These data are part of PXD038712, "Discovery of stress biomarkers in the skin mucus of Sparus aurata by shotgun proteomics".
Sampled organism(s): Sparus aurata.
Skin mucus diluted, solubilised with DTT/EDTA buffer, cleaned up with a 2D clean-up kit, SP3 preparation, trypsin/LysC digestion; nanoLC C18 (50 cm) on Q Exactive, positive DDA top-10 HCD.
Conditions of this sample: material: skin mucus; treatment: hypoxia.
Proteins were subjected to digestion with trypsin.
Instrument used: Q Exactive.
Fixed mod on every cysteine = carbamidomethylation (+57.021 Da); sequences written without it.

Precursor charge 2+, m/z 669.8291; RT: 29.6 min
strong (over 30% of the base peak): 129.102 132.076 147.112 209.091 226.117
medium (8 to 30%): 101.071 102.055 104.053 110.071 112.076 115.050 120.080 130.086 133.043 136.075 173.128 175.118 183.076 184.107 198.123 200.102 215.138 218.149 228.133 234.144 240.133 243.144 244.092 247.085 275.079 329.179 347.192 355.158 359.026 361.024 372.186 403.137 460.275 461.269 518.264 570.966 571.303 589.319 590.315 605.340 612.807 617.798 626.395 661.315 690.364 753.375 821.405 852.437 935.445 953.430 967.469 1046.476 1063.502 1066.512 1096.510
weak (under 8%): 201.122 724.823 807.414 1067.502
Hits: {"NKEDVYENLSK": "very strong"}
Molecular formula: C57H91N15O22
Backbone bonds with an ion: 9 of 10
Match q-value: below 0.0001
Protein's organism: Sparus aurata
Measured neutral mass: 1337.644 Da
Explained peaks: 147.112 y1 +K; 234.144 y2 +S; 461.269 y4 +NL; 590.315 y5 +E; 753.375 y6 +Y; 852.437 y7 +V; 967.469 y8 +D; 1096.510 y9 +E; 612.807 y10++ +K; 243.144 b2 +NK; 372.186 b3 +E; 129.102 y1-H2O; 130.086 y1-NH3; 226.117 b2-NH3; 355.158 b3-NH3; 661.315 parent-NH3++; 102.055 imm. E; 136.075 imm. Y